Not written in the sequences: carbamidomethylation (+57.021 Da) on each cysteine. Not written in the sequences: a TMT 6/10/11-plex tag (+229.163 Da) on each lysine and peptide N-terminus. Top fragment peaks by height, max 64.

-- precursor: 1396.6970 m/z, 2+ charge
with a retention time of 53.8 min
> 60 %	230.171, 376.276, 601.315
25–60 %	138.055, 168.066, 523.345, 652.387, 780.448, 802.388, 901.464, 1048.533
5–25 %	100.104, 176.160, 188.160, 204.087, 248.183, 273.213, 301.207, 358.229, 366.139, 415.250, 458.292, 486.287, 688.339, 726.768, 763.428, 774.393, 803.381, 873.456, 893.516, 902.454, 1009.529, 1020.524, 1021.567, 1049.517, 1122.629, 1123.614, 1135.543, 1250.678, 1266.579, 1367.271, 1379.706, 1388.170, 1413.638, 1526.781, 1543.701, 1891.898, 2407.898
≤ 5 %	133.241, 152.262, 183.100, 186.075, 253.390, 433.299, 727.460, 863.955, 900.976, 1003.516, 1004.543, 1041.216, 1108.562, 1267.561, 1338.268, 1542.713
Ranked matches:
- AGGAN(deam)SNVFSMFEQTQIQEFK: very strong
Modified residues: deamidation on N5 | Chemical formula: C118[13C]8H192N28[15N]2O39S | Error: -3.5 ppm | Backbone bonds with an ion: 18 of 20 | From protein: Myosin regulatory light chain 2, ventricular/cardiac muscle isoform (MYL2, P10916) | Position in protein: 10-30 | Species: Homo sapiens | Residues whose order the peaks leave open: F12-E13, T15-Q16
Interpreted peaks:
mz,ion
230.171,intact tag
601.315,b5
376.276,y1
802.388,b7
523.345,y2
1048.533,b9
901.464,b8
780.448,y4
652.387,y3
893.516,y5
301.207,b1
1135.543,b10
273.213,a1
486.287,b4
1526.781,y10
415.250,b3
1266.579,b11
458.292,a4
774.393,a7
688.339,b6
1020.524,a9
1122.629,y7
1250.678,y8
1388.170,precursor-NH3^2
358.229,b2
763.428,y4-NH3
1542.713,b13
1004.543,y6-NH3

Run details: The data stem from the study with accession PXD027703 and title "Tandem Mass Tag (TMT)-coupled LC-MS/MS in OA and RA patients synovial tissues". The sample is from Homo sapiens. The sample: run type: fraction series; material: synovial tissue; mixed groups: rheumatoid arthritis pools and osteoarthritis pools; extract: high pH reversed-phase peptide fraction. Proteins were subjected to digestion with trypsin. Setup: Q Exactive, HCD.